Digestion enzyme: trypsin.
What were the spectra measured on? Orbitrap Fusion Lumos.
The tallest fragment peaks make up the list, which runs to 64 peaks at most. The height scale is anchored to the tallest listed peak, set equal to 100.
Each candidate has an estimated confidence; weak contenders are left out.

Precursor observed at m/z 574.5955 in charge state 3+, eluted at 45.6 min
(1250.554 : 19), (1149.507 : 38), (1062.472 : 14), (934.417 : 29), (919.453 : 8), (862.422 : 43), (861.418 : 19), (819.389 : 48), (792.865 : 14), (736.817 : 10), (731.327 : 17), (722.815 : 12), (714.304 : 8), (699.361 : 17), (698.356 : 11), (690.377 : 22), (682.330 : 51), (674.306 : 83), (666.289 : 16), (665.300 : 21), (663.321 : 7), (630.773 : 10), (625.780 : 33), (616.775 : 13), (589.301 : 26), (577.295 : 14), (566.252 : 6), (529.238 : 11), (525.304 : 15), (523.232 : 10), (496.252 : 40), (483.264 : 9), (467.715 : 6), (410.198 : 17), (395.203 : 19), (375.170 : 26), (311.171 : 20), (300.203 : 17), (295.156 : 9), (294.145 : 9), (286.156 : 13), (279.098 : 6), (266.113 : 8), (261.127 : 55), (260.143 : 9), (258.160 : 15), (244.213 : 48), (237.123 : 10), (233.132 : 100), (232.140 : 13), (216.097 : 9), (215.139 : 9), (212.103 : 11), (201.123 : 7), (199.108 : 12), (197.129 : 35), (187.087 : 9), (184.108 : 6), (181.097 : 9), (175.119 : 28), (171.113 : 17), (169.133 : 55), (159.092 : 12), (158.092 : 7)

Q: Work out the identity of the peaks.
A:
175.12  y1+
395.20  y3+
496.25  y4+
682.33  y5+
819.39  y6+
410.20  y6++
934.42  y7+
467.72  y7++
1062.47  y8+
1149.51  y9+
1250.55  y10+
625.78  y10++
674.31  y11++
731.33  y12++
261.13  b2+
375.17  b3+
158.09  y1-NH3+
665.30  y5-NH3+
523.23  y8-NH3++
566.25  y9-H2O++
616.78  y10-H2O++
722.82  y12-NH3++
197.13  b2-CH4SO+
311.17  b3-CH4SO+
233.13  a2+
171.11  int PT-CO
181.10  int PT-H2O
184.11  int NP-CO
199.11  int PT
212.10  int NP
216.10  int SQ
159.09  immonium W

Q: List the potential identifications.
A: M[Oxidation]LNPTSQDHWTGYR (near certain)

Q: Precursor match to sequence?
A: Compared with the calculated m/z (574.5949), the error amounts to +1.1 ppm.